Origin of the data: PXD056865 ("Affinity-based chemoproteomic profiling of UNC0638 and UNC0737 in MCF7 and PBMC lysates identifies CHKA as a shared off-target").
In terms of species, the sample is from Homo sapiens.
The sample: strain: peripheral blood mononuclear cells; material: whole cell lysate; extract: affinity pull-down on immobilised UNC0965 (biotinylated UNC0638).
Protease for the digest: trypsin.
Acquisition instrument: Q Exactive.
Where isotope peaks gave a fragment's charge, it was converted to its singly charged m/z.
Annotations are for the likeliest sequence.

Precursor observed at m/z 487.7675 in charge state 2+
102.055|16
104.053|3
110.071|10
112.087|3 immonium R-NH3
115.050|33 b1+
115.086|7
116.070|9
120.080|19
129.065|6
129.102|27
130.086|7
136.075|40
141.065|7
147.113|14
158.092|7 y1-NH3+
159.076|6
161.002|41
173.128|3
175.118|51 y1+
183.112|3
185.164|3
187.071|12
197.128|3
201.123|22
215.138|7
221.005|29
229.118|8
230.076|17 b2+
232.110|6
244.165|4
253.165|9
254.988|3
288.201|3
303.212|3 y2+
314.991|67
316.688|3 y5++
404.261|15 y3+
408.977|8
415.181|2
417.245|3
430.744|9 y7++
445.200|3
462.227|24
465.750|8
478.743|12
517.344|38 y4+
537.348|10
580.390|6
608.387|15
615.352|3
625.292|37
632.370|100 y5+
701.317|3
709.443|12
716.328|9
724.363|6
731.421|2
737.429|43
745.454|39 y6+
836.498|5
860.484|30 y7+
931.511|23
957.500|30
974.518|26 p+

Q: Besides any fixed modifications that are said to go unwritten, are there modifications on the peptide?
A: Yes, this peptide has carbamylation on the N-terminus.

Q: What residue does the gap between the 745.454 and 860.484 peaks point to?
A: A residue mass of 115.027, that of aspartate (D), matches the observed gap of 115.030.

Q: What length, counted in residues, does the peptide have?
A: 8 residues long.

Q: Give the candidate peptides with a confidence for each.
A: (+43.01)-ADIDLTKR, fairly confident, 85%

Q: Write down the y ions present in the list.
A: y1, y2, y3, y4, y5, y6 and y7.

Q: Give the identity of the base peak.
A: For m/z 632.370, the assignment is y5+: the last 5 residues (DLTKR), charge 1+.